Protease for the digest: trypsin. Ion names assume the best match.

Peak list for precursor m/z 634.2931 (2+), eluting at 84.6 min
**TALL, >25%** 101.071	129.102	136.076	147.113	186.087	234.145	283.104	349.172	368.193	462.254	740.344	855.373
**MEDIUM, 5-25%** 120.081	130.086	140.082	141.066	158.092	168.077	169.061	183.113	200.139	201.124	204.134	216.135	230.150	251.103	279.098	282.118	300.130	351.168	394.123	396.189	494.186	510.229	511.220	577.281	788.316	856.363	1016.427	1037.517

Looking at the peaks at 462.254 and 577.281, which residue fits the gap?
A residue mass of 115.027, that of aspartate (D), matches the observed gap of 115.027.

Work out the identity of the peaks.
a1: 101.07
y1-18: 129.10
y1-17: 130.09
immonium Y: 136.08
y1: 147.11
a2: 158.09
b2-18: 168.08
b2-17: 169.06
b2: 186.09
y2-18: 216.14
y2: 234.15
int(DY-28): 251.10
int(DY): 279.10
b3-18: 282.12
b3-17: 283.10
b3: 300.13
y3: 349.17
int(DYD): 394.12
b4-17: 396.19
y4: 462.25
b5-18: 510.23
y5: 577.28
y6: 740.34
b7-18: 788.32
y7: 855.37
b9-18: 1016.43

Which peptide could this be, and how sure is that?
QGNIDYDLDSK, almost certain

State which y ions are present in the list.
y1, y2, y3, y4, y5, y6 and y7.